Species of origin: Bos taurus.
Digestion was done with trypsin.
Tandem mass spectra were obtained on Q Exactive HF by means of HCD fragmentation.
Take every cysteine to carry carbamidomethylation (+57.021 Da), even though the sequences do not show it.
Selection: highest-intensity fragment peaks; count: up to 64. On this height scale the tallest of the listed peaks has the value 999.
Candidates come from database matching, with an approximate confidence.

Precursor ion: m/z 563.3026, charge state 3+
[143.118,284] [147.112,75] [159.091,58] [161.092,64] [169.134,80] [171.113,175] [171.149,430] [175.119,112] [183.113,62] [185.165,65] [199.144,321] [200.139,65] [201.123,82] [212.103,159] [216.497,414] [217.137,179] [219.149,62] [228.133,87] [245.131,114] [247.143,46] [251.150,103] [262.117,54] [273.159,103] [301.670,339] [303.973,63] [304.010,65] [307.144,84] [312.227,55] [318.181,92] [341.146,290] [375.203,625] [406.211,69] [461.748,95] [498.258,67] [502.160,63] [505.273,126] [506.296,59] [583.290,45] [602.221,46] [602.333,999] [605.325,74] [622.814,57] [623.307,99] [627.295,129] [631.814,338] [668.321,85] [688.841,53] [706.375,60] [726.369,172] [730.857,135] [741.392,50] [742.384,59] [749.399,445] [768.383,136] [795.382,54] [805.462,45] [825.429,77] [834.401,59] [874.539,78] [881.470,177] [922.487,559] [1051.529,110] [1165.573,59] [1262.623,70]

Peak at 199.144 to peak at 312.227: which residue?
gap=113.083; residue=leucine or isoleucine (L/I); residue mass=113.084

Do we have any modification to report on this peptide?
No, none to report.

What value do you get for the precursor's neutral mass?
By the relation M = (m/z − 1.00728) × 3, M is 1686.886 Da.

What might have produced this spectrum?
VVLNPNEPVVEWHR, secure

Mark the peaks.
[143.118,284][n/a] [147.112,75][n/a] [159.091,58][imm(W)] [161.092,64][n/a] [169.134,80][n/a] [171.113,175][n/a] [171.149,430][a2] [175.119,112][y1] [183.113,62][n/a] [185.165,65][n/a] [199.144,321][b2] [200.139,65][n/a] [201.123,82][n/a] [212.103,159][n/a] [216.497,414][n/a] [217.137,179][n/a] [219.149,62][n/a] [228.133,87][n/a] [245.131,114][n/a] [247.143,46][n/a] [251.150,103][n/a] [262.117,54][n/a] [273.159,103][n/a] [301.670,339][n/a] [303.973,63][n/a] [304.010,65][n/a] [307.144,84][n/a] [312.227,55][b3] [318.181,92][n/a] [341.146,290][internal-PNE] [375.203,625][n/a] [406.211,69][n/a] [461.748,95][y7++] [498.258,67][y3] [502.160,63][n/a] [505.273,126][n/a] [506.296,59][b5-NH3] [583.290,45][y9++] [602.221,46][n/a] [602.333,999][n/a] [605.325,74][n/a] [622.814,57][y10-H2O++] [623.307,99][y10-NH3++] [627.295,129][y4] [631.814,338][y10++] [668.321,85][n/a] [688.841,53][y11++] [706.375,60][n/a] [726.369,172][y5] [730.857,135][n/a] [741.392,50][n/a] [742.384,59][n/a] [749.399,445][n/a] [768.383,136][n/a] [795.382,54][n/a] [805.462,45][n/a] [825.429,77][y6] [834.401,59][n/a] [874.539,78][n/a] [881.470,177][n/a] [922.487,559][y7] [1051.529,110][y8] [1165.573,59][y9] [1262.623,70][y10]

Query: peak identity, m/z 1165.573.
The peak at m/z 1165.573 comes from y9, that is, the last 9 residues (NEPVVEWHR), charge 1+.

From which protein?
ADP-dependent glucokinase (ADPGK, A2VE47), residues 444 to 457.